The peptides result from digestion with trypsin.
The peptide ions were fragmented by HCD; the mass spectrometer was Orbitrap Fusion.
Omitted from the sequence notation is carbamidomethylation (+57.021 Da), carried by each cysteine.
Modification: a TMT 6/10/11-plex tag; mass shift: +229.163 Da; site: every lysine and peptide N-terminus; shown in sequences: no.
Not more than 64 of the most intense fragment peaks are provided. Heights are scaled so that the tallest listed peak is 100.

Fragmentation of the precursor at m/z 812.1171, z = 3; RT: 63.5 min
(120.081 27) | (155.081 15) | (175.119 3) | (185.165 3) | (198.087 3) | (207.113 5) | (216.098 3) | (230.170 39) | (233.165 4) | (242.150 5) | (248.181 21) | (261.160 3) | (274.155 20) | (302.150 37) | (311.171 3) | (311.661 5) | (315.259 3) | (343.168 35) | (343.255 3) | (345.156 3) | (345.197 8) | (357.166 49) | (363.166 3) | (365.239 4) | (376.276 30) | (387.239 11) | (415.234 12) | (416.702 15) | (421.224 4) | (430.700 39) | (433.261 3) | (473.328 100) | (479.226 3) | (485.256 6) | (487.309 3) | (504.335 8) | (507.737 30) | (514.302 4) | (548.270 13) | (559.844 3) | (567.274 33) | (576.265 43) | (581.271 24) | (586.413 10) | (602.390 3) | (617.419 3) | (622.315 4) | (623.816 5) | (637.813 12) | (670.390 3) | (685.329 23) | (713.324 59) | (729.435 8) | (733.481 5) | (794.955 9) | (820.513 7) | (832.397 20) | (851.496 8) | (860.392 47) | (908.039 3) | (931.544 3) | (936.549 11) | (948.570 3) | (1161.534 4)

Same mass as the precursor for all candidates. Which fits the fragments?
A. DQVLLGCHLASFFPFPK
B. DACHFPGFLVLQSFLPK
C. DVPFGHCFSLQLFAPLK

B fits best. Matching b and y ions: 3 for A, 17 for B and 3 for C.

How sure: 0.99
Annotated peaks: 120.08 is immonium F, 155.08 is internal PG, 198.09 is internal QS-H2O, 216.10 is internal QS, 230.17 is tag ion, 233.17 is internal FL-CO, 242.15 is internal LQ, 261.16 is internal FL, 302.15 is internal FPG, 345.16 is internal QSF-H2O, 345.20 is b1, 357.17 is b4²⁺, 363.17 is internal QSF, 376.28 is y1, 415.23 is internal PGFL, 430.70 is b5²⁺, 473.33 is y2, 479.23 is b6²⁺, 507.74 is b7²⁺, 514.30 is internal PGFLV, 548.27 is a3, 576.27 is b3, 581.27 is b8²⁺, 586.41 is y3, 637.81 is b9²⁺, 685.33 is a4, 713.32 is b4, 733.48 is y4, 820.51 is y5, 832.40 is a5, 860.39 is b5, 931.54 is y6-NH3, 948.57 is y6, 1161.53 is b8